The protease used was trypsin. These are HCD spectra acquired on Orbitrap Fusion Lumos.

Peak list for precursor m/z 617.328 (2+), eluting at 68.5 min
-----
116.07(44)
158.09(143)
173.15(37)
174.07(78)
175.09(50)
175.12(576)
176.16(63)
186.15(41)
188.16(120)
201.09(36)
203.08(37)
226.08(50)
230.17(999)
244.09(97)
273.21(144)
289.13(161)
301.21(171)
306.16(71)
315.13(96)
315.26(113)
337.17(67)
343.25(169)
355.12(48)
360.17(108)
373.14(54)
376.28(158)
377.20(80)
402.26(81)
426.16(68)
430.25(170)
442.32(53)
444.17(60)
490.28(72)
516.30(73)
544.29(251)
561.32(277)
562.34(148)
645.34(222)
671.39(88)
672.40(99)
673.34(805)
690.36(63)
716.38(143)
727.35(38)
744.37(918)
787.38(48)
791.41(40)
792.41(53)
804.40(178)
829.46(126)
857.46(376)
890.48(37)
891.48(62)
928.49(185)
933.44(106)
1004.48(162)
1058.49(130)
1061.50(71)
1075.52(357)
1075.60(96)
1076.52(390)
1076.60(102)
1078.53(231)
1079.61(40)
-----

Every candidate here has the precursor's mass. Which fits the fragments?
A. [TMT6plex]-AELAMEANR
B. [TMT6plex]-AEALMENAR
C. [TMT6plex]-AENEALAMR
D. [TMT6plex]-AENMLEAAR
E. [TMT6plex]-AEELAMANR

[TMT6plex]-AENEALAMR, candidate C.

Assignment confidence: confident, 99%
Fragment annotation:
175.12,y_1
306.16,y_2
377.20,y_3
490.28,y_4
561.32,y_5
690.36,y_6
804.40,y_7
933.44,y_8
301.21,b_1
430.25,b_2
544.29,b_3
673.34,b_4
744.37,b_5
857.46,b_6
928.49,b_7
158.09,y_1-NH3
289.13,y_2-NH3
360.17,y_3-NH3
337.17,y_6-NH3^2
787.38,y_7-NH3
727.35,b_5-NH3
273.21,a_1
402.26,a_2
516.30,a_3
645.34,a_4
716.38,a_5
829.46,a_6
175.09,AM-CO internal
201.09,EA internal
203.08,AM internal
226.08,EN-H2O internal
244.09,EN internal
315.13,NEA internal
355.12,ENE-H2O internal
373.14,ENE internal
444.17,ENEA internal
230.17,cleaved tag